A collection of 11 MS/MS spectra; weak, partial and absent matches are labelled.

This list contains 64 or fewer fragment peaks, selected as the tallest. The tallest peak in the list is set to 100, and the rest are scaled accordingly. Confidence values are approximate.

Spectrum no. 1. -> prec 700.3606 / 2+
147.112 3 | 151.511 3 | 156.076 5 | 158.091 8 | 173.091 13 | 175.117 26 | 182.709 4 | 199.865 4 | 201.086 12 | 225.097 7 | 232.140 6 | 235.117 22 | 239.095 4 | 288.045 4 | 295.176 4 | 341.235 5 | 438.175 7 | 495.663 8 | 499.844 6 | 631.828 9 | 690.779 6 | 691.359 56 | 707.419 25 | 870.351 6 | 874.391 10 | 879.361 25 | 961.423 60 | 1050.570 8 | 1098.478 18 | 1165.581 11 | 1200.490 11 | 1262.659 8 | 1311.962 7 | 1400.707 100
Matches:
1) HPDSQQPPQPLR, probability 90%
Mods: none
Source protein: Ataxin-7 (ATXN7, O15265)
Explained peaks: 691.359 p-H2O 2+ | 175.117 y1 | 707.419 y6 | 235.117 b2 | 1165.581 y10 | 631.828 y11 2+ | 1262.659 y11 | 1050.570 y9 | 158.091 y1-NH3

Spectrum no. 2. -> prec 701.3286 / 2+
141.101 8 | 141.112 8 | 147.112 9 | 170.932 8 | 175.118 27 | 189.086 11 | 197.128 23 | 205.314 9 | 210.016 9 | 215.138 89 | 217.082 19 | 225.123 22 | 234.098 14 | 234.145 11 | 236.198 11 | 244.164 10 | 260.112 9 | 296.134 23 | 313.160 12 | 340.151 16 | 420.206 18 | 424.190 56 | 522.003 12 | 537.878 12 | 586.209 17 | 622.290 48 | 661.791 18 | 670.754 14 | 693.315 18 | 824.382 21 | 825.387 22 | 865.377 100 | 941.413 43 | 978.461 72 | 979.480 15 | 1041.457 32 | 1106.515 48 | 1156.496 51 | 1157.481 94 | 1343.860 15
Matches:
1) GTHQLYSTSHDR, probability 90%
Mods: none
Source protein: U3 small nucleolar RNA-interacting protein 2 (RRP9, O43818)
Explained peaks: 865.377 y7 | 978.461 y8 | 424.190 b4 | 622.290 y10 2+ | 1106.515 y9 | 175.118 y1 | 296.134 b3

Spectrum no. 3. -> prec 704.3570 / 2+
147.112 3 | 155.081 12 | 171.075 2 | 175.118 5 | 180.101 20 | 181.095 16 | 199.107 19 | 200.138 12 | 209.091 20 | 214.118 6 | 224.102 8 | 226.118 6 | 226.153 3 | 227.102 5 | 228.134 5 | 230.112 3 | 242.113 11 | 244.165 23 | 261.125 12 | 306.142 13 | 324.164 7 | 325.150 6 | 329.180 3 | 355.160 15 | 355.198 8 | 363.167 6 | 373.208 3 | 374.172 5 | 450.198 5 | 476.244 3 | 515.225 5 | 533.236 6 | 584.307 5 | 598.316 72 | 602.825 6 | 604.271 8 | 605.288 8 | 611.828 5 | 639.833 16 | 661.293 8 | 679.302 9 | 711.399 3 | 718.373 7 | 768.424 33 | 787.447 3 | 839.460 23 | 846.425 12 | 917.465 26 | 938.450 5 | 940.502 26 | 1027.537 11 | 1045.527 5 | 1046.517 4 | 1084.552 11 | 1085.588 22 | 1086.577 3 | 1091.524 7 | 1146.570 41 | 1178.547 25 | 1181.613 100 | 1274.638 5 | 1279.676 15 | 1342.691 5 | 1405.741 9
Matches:
1) EPPGSTAGLPQEPK, probability 99%
Mods: none
Source protein: Death-inducer obliterator 1 (DIDO1, Q9BTC0)
Explained peaks: 1181.613 y12 | 598.316 y5 | 768.424 y7 | 940.502 y9 | 244.165 y2 | 839.460 y8 | 209.091 b2-H2O | 199.107 a2 | 639.833 y13 2+ | 355.160 internal PQE | 306.142 b3-H2O | 155.081 internal PG | 1084.552 y11 | 242.113 internal PGS | 1027.537 y10 | 679.302 b8-H2O | 224.102 internal PGS-H2O | 355.198 y3-H2O | 363.167 b4-H2O | 226.118 internal PQ | 450.198 b5-H2O | 227.102 b2 | 230.112 internal TAG | 373.208 y3 | 226.153 y2-H2O | 147.112 y1 | 711.399 y6

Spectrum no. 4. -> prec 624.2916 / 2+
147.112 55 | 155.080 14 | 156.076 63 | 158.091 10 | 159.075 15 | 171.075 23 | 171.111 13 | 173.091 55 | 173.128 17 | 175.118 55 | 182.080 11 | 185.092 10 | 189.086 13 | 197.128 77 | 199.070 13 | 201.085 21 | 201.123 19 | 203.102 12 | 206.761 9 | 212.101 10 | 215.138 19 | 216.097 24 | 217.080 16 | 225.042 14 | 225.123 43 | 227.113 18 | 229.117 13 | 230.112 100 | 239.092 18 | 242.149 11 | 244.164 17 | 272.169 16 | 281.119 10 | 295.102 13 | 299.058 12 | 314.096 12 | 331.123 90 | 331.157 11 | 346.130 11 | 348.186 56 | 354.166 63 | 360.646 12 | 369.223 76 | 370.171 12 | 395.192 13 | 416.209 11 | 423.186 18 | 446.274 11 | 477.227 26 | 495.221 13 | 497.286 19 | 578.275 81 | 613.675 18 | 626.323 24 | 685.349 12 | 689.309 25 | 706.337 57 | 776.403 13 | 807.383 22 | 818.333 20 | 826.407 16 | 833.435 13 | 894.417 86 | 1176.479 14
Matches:
1) [-17.0265]-QLESTQTESNK, probability 99%
Mods: cyclisation to pyroglutamate on the N-terminus
Source protein: Kinesin-1 heavy chain (KIF5B, P33176)
Explained peaks: 331.123 internal ESN | 894.417 y8 | 578.275 y5 | 197.128 a2 | 354.166 b3 | 706.337 y6 | 348.186 y3 | 147.112 y1 | 225.123 b2 | 477.227 y4 | 689.309 y6-NH3 | 807.383 y7 | 423.186 b4-H2O | 395.192 y7-H2O 2+ | 331.157 y3-NH3

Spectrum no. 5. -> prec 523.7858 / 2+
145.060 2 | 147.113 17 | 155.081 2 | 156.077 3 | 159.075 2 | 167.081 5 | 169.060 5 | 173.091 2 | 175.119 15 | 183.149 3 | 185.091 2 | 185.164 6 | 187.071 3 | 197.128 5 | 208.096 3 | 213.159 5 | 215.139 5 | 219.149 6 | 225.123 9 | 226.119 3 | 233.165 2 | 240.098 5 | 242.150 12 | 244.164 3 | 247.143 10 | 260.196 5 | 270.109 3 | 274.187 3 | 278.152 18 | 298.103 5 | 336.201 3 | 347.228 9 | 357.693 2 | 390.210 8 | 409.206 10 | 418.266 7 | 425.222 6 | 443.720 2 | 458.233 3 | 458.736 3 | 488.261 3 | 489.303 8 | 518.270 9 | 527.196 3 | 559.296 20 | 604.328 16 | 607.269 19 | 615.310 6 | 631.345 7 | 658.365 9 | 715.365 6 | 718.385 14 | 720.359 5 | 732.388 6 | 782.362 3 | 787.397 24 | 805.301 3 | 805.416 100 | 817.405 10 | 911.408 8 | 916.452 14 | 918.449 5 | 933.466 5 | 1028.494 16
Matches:
1) LQSSLQSQR, probability 90%
Mods: none
Source protein: Bromodomain-containing protein 1 (BRD1, O95696)
Explained peaks: 805.416 y7 | 787.397 y7-H2O | 175.119 y1 | 718.385 y6 | 916.452 y8-NH3 | 242.150 b2 | 225.123 b2-NH3 | 518.270 y4 | 390.210 y3 | 631.345 y5 | 933.466 y8 | 458.736 y8-H2O 2+ M+1 | 458.233 y8-H2O 2+

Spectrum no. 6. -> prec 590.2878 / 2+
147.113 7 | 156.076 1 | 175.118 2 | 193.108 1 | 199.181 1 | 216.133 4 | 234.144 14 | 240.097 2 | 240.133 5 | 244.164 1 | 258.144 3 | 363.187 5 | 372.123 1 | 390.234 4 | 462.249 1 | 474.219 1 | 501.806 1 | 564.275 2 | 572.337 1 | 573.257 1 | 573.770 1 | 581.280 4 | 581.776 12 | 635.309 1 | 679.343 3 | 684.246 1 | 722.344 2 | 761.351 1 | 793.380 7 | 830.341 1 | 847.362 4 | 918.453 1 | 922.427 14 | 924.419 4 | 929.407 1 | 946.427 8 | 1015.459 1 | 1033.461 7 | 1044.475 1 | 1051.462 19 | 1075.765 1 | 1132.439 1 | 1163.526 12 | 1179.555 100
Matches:
1) KEENGTMGVSK, probability 99%
Mods: none
Source protein: THO complex subunit 2 (THOC2, Q8NI27)
Explained peaks: 1051.462 y10 | 234.144 y2 | 922.427 y9 | 581.776 p-NH3 2+ | 946.427 b9 | 147.113 y1 | 793.380 y8 | 1033.461 b10 | 240.133 b2-H2O | 390.234 y4 | 581.280 p-H2O 2+ | 847.362 b8 | 216.133 y2-H2O | 258.144 b2 | 679.343 y7 | 929.407 b9-NH3

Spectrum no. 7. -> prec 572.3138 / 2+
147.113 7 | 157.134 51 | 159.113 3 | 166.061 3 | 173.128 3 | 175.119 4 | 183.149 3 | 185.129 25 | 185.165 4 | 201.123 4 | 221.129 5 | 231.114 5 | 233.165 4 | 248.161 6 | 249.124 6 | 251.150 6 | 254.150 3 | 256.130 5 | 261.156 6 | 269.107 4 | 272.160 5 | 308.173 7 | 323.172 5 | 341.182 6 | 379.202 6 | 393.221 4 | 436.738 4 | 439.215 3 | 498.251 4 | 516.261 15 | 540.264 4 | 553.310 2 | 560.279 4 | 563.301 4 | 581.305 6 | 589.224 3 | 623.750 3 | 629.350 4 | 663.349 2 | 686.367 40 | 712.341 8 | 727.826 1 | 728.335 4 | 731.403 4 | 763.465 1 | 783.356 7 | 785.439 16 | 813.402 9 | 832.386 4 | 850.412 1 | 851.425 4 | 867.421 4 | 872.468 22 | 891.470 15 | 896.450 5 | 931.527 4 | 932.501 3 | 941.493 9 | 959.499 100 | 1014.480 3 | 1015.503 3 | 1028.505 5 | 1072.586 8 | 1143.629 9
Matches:
1) ALSSVGLHMTK, probability 99%
Mods: none
Source protein: Spliceosome associated factor 3, U4/U6 recycling protein (SART3, Q15020)
Explained peaks: 959.499 y9 | 157.134 a2 | 686.367 y6 | 185.129 b2 | 872.468 y8 | 785.439 y7 | 516.261 y4 | 941.493 y9-H2O | 1143.629 p | 1072.586 y10 | 147.113 y1 | 308.173 internal GLH | 248.161 y2 | 251.150 internal LH | 379.202 y3 | 341.182 b4-H2O | 272.160 b3 | 436.738 y8 2+ | 201.123 internal LS | 269.107 internal HM | 498.251 y4-H2O | 393.221 y7 2+ | 629.350 y5 | 254.150 b3-H2O | 173.128 internal LS-CO | 439.215 internal GLHM

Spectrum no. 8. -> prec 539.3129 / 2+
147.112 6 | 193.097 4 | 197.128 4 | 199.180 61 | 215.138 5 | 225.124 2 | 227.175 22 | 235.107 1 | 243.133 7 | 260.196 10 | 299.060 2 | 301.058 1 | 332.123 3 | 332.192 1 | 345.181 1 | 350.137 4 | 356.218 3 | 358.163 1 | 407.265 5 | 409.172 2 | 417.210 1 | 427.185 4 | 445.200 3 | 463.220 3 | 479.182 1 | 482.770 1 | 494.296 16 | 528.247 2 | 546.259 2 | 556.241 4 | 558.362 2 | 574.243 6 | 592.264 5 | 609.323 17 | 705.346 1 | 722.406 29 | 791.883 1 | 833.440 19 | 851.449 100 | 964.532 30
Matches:
1) LLELDSFLK, probability 99%
Mods: none
Source protein: Proteasome activator complex subunit 3 (PSME3, P61289)
Explained peaks: 851.449 y7 | 199.180 a2 | 964.532 y8 | 722.406 y6 | 227.175 b2 | 833.440 y7-H2O | 609.323 y5 | 494.296 y4 | 260.196 y2 | 243.133 internal LE | 147.112 y1 | 215.138 internal LE-CO | 407.265 y3 | 350.137 internal DSF | 463.220 internal LDSF | 356.218 b3 | 332.123 internal DSF-H2O | 225.124 internal LE-H2O | 235.107 internal SF | 482.770 y8 2+

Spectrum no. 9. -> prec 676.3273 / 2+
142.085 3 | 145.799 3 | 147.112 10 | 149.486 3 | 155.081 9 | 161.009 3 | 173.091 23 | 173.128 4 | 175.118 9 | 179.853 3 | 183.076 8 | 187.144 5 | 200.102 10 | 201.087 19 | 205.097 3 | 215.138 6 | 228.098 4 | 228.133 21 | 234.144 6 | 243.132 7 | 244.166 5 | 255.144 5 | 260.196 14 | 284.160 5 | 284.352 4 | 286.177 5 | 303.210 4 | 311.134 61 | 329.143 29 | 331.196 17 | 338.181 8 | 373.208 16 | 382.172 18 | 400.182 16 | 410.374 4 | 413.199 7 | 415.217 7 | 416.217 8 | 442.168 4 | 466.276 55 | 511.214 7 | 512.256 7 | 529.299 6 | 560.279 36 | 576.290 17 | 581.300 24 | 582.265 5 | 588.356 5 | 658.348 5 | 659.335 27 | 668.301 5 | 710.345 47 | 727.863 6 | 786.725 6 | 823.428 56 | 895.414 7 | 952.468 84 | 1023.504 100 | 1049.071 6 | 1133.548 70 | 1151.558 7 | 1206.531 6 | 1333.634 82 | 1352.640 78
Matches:
1) EAQAELEDYRK, probability 99%
Mods: none
Source protein: Ankycorbin (RAI14, Q9P0K7)
Explained peaks: 1023.504 y8 | 952.468 y7 | 1133.548 y9-H2O | 311.134 b3-H2O | 823.428 y6 | 466.276 y3 | 710.345 y5 | 329.143 b3 | 581.300 y4 | 173.091 a2 | 201.087 b2 | 382.172 b4-H2O | 576.290 y9 2+ | 400.182 b4 | 200.102 internal AQ | 147.112 y1 | 183.076 b2-H2O | 511.214 b5-H2O | 512.256 y8 2+ | 1151.558 y9 | 243.132 internal EL | 215.138 internal EL-CO | 303.210 y2

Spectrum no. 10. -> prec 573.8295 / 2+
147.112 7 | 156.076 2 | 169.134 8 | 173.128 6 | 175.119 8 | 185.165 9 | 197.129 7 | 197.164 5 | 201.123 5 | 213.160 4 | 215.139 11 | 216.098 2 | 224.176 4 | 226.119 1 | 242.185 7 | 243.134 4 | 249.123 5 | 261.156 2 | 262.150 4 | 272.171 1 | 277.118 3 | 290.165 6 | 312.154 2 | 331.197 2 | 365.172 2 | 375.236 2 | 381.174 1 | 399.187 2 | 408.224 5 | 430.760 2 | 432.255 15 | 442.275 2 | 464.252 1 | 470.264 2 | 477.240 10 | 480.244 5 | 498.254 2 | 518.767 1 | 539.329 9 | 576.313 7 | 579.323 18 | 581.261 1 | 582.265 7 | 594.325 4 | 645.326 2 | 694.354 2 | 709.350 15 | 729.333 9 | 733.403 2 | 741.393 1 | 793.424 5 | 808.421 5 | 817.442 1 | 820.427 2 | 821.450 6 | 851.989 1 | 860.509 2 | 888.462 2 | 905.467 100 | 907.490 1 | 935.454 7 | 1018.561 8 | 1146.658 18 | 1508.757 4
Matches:
1) KLPVDSVFNK, probability 99%
Mods: none
Source protein: RNA-binding protein 25 (RBM25, P49756)
Explained peaks: 905.467 y8 | 1146.658 p | 709.350 y6 | 1018.561 y9 | 169.134 internal PV-CO | 242.185 b2 | 197.129 internal PV | 147.112 y1 | 576.313 y5-H2O | 408.224 y3 | 808.421 y7 | 594.325 y5 | 224.176 b2-H2O | 261.156 y2 | 498.254 internal PVDSV | 312.154 internal PVD | 645.326 internal PVDSVF | 399.187 internal PVDS

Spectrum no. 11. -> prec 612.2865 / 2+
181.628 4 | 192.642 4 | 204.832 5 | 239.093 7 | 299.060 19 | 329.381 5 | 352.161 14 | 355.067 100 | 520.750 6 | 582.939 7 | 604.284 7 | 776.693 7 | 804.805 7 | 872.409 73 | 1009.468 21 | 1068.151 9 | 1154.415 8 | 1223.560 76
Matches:
1) VDHPNEEQQK, probability 60%
2) something else, probability 40%
Explained peaks: 1223.560 p | 872.409 y7 | 1009.468 y8 | 352.161 b3

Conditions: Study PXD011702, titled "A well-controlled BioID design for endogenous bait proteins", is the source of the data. Species sampled: Homo sapiens. The proteins were cleaved with trypsin. Acquisition was done on Q Exactive. Multiply charged fragments may be listed at their singly charged m/z, since the data were charge-deconvoluted.